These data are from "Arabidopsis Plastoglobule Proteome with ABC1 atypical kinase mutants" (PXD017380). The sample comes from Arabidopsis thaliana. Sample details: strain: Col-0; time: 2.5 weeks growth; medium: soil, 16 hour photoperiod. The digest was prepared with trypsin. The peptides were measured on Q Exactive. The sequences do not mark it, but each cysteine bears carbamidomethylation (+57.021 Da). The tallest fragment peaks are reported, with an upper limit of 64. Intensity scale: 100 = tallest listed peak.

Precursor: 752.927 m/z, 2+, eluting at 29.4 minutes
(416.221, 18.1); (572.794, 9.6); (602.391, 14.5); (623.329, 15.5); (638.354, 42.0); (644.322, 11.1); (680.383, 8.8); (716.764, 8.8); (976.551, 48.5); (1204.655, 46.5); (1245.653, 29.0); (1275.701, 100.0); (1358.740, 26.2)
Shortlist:
  TKADIDKMATGLIK | 99%
PTMs: none | Elemental formula: C65H117N17O21S | Calculated mass: 1503.8331 Da | Bond coverage: 7 of 13 | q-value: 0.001 | Measured neutral mass: 1503.839 Da | Stretches of unproven order: T1-K2, D4-I5, K7-M8, A9-L12
Peak labels:
602.391  y6
976.551  y9 +DKM
1204.655  y11 +DI
1275.701  y12 +A
638.354  y12++
644.322  b6
1245.653  b12
623.329  b12++
1358.740  b13 +I